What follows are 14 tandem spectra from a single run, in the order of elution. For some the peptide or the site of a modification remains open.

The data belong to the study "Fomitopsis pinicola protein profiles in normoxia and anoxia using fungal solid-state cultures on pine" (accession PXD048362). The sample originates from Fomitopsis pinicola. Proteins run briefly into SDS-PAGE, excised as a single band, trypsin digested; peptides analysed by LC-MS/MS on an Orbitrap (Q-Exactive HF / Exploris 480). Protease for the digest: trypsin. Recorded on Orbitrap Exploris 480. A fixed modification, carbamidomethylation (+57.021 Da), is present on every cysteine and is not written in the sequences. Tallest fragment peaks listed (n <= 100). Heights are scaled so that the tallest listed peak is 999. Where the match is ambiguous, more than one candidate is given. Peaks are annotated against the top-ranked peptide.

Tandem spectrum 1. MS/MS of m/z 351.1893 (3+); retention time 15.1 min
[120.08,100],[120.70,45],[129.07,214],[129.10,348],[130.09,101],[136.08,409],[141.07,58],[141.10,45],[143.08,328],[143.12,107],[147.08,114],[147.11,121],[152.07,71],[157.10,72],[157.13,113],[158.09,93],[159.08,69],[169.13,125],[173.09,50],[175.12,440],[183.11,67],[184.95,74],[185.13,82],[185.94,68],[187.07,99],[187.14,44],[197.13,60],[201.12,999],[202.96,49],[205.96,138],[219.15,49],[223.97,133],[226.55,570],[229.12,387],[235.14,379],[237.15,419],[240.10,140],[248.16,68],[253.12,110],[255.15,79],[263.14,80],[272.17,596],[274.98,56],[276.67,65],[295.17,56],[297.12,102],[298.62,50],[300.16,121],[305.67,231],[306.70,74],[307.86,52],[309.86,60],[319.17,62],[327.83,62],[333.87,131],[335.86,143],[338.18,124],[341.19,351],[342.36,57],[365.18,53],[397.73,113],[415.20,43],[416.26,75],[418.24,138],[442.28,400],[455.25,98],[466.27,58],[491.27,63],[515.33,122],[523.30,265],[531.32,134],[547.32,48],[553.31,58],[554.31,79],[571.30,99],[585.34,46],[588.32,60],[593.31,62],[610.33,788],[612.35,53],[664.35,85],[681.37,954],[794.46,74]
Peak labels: 681.37 is y6 | 610.33 is y5 | 175.12 is y1 | 136.08 is Imm-Y | 341.19 is y6^2 | 143.08 is b2 | 523.30 is y4 | 305.67 is y5^2 | 240.10 is b3-H2O | 338.18 is y2 | 300.16 is internal-ADL | 397.73 is y7^2 | 455.25 is y8^2 | 158.09 is y1-NH3 | 664.35 is y6-NH3 | 794.46 is y7 | 593.31 is y5-NH3 | 466.27 is y3
Top candidate: AADLASGKYR - 75%

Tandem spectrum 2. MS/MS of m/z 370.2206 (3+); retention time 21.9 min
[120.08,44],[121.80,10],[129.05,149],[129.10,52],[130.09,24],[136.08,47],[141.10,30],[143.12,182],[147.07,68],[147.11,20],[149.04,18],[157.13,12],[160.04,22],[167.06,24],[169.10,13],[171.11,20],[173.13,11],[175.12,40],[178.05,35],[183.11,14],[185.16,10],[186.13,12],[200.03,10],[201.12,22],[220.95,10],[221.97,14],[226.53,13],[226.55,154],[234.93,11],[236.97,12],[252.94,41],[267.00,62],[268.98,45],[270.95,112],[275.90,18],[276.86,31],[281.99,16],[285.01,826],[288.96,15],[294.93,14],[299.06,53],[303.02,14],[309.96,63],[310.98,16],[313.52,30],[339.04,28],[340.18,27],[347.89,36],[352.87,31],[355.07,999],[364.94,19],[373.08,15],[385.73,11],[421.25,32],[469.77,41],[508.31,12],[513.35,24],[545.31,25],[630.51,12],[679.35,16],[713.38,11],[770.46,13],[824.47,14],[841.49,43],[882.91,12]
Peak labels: 143.12 is a2 | 129.10 is y1-H2O | 841.49 is y7 | 469.77 is y8^2 | 421.25 is y7^2 | 313.52 is y8^3 | 130.09 is y1-NH3 | 147.11 is y1 | 171.11 is b2 | 824.47 is y7-NH3 | 770.46 is y6 | 385.73 is y6^2
Top candidate: GLPAERPQLK - 70%

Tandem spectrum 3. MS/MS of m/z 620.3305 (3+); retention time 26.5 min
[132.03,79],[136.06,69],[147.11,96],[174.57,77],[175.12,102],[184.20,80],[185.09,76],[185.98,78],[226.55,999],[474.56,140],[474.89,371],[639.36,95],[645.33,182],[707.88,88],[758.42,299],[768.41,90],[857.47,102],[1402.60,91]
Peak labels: 758.42 is y7 | 645.33 is y6 | 175.12 is y1 | 857.47 is y8 | 639.36 is y12^2 | 707.88 is b13^2 | 185.09 is b2-H2O
Top candidate: TTEIHPVSHVIAENGVR - 90%
Monoisotopic mass: 1857.9697 Da | Termini: one end was not made by the enzyme

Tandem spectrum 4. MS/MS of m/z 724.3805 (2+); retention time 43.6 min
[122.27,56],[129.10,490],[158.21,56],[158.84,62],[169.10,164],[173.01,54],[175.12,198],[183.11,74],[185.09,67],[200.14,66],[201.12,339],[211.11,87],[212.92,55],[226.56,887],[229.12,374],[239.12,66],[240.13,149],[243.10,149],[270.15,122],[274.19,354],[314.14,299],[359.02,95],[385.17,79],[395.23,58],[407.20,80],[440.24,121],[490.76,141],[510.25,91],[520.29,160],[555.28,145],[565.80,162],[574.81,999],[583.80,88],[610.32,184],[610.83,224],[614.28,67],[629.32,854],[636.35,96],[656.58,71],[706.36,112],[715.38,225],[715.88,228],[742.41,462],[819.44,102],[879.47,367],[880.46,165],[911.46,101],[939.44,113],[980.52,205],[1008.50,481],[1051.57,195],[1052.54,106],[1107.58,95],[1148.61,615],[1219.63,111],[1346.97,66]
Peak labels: 574.81 is y10^2 | 629.32 is y5 | 1148.61 is y10 | 742.41 is y6 | 229.12 is b2 | 879.47 is y7 | 274.19 is y2 | 201.12 is a2 | 715.88 is p-H2O^2 iso1 | 715.38 is p-H2O^2 | 610.83 is y11^2 iso1 | 980.52 is y8 | 175.12 is y1 | 1051.57 is y9 | 610.32 is y11^2 | 169.10 is internal-AP | 565.80 is y10-H2O^2 | 240.13 is internal-APA | 490.76 is y8^2 | 270.15 is internal-PAT | 440.24 is y7^2 | 706.36 is b7 | 1219.63 is y11 | 819.44 is b8 | 211.11 is b2-H2O | 407.20 is internal-PATH
Top candidate: EVAPATHLPEEVR - 99%
Monoisotopic mass: 1446.7467 Da | Termini: one end was not made by the enzyme

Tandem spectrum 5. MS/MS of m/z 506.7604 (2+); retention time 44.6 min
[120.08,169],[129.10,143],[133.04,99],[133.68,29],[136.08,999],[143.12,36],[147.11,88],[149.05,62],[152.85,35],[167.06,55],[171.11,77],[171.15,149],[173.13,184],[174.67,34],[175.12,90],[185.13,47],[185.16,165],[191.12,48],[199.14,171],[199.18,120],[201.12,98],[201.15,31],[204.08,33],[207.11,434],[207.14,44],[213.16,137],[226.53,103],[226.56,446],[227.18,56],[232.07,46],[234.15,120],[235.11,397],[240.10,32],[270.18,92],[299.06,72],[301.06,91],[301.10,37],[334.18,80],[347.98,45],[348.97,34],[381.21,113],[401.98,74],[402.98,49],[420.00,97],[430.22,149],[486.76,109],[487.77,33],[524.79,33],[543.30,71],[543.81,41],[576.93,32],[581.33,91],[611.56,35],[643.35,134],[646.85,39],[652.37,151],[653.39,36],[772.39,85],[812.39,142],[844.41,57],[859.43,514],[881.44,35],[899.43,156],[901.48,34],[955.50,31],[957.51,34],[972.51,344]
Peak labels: 173.13 is a2 | 120.08 is Imm-F | 899.43 is y8 | 652.37 is y6 | 129.10 is y1-H2O | 812.39 is y7 | 234.15 is y2 | 381.21 is y3 | 133.04 is Imm-C(cam) | 201.12 is b2 | 581.33 is y5 | 147.11 is y1
Top candidate: LSCASIFSK - 50%; alternatively LSCASLFSK - 50%

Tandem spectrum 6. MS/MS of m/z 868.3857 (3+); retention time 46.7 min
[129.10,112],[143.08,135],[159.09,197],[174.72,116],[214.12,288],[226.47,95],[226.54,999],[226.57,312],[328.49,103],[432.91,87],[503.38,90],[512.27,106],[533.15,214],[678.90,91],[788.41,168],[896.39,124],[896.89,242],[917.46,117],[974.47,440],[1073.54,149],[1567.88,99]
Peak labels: 974.47 is y10 | 214.12 is b3 | 896.89 is y16^2 iso1 | 533.15 is internal-PCCD | 159.09 is Imm-W | 788.41 is y8 | 1073.54 is y11 | 143.08 is b2 | 896.39 is y16^2 | 917.46 is y9 | 129.10 is y1-H2O
Top candidate: AAAAQVNGEPCCDWVGEGGAGHYVK - 90%
Monoisotopic mass: 2602.1329 Da | Termini: one end was not made by the enzyme

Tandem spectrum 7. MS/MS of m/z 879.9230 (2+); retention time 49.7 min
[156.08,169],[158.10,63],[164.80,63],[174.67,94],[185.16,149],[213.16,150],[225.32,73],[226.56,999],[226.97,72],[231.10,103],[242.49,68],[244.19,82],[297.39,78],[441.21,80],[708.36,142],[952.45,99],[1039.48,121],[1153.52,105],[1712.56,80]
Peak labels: 156.08 is y1 | 213.16 is b2 | 185.16 is a2 | 708.36 is y7 | 1039.48 is y10 | 1153.52 is y11 | 952.45 is y9 | 441.21 is y4
Top candidate: LVTEYNSPM[Oxidation]PAVDVAH - 90%
Monoisotopic mass: 1757.8294 Da | Termini: one end was not made by the enzyme

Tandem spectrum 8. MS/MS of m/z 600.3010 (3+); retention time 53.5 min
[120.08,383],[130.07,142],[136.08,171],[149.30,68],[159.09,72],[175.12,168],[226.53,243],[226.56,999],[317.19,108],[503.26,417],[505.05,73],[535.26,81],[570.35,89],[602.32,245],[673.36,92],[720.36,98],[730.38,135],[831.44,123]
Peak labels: 503.26 is y5 | 120.08 is Imm-F | 602.32 is y6 | 175.12 is y1 | 730.38 is y7 | 831.44 is y8 | 317.19 is y3 | 535.26 is b9^2 | 159.09 is Imm-W
Top candidate: PLHEGWTFTQVGEAAR - 90%
Monoisotopic mass: 1797.8798 Da

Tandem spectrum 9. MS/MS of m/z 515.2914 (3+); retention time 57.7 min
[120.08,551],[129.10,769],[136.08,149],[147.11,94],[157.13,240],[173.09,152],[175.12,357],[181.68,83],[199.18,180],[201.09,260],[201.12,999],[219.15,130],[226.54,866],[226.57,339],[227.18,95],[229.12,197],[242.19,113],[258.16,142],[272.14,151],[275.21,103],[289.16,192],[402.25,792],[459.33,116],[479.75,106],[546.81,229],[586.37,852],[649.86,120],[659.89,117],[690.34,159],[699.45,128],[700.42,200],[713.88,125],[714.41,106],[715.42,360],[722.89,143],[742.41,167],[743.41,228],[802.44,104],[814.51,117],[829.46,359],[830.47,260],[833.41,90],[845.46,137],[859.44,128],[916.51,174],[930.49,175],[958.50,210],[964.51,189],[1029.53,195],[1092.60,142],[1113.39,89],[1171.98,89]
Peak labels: none
Top candidate: unassigned

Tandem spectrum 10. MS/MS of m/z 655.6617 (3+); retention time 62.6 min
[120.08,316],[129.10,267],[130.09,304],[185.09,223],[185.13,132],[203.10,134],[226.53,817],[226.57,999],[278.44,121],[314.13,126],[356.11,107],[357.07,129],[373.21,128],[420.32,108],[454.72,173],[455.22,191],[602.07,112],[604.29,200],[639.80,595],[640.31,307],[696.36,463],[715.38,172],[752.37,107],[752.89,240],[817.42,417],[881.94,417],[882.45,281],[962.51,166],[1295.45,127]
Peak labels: 639.80 is y12^2 | 696.36 is y13^2 | 817.42 is y15^2 | 881.94 is y16^2 | 752.89 is y14^2 | 185.09 is b2-H2O | 604.29 is y11^2 | 455.22 is y8^2 iso1 | 454.72 is y8^2 | 203.10 is b2 | 314.13 is b3-H2O
Top candidate: TTEELLAAIDRGNYEGGR - 90%
Monoisotopic mass: 1963.9599 Da | Termini: one end was not made by the enzyme

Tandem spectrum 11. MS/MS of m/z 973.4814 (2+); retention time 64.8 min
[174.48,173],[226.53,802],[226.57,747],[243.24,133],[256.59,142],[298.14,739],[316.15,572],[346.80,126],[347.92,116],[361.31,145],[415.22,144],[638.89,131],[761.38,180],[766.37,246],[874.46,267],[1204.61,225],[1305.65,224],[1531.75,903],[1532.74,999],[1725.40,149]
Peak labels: 1532.74 is y13 iso1 | 1531.75 is y13 | 298.14 is b3-H2O | 316.15 is b3 | 874.46 is y7 | 766.37 is y13^2 | 1204.61 is y10 | 1305.65 is y11 | 761.38 is y6 | 415.22 is b4
Top candidate: VSEVPETCGLLTDEQIR - 90%
Monoisotopic mass: 1944.9463 Da | Termini: one end was not made by the enzyme

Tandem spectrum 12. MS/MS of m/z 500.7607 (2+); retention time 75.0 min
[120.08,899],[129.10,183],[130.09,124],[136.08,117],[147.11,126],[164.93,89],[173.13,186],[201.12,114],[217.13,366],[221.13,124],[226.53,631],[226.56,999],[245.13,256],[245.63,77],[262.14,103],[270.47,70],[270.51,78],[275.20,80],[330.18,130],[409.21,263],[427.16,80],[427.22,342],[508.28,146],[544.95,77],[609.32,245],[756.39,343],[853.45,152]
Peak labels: 120.08 is Imm-F | 217.13 is a2 | 756.39 is y6 | 427.22 is y7^2 | 409.21 is y3 | 245.13 is b2 | 609.32 is y5 | 173.13 is internal-TV-CO | 129.10 is y1-H2O | 853.45 is y7 | 508.28 is y4 | 147.11 is y1 | 130.09 is y1-NH3 | 201.12 is internal-TV | 262.14 is y2
Top candidate: FPFTVFDK - 99%
Monoisotopic mass: 999.5066 Da | Termini: one end was not made by the enzyme

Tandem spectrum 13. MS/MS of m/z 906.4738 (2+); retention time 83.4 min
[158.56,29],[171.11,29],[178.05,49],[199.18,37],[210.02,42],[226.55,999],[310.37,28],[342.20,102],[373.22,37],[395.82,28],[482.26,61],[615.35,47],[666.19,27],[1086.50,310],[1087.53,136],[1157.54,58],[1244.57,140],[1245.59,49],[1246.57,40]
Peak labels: 1086.50 is y10 | 1244.57 is y12 | 342.20 is b3 | 1157.54 is y11 | 615.35 is y5 | 373.22 is y3 | 199.18 is a2
Top candidate: LLDLLSAPGSDDVE[Methyl]PTR - 35%

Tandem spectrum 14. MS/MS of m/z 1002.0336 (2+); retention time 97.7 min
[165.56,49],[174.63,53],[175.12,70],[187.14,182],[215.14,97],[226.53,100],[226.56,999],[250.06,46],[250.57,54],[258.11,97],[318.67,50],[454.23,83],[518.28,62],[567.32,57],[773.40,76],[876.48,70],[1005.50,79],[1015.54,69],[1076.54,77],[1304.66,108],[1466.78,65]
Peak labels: 1304.66 is y12 | 258.11 is b3 | 454.23 is b5-H2O | 1005.50 is y9 | 1076.54 is y10 | 876.48 is y8 | 1466.78 is b15-H2O | 518.28 is y4 | 567.32 is b6-H2O
Top candidate: AGELTLIDIAEGTTVEELK with an M+1 precursor - 90%
Monoisotopic mass: 2001.0518 Da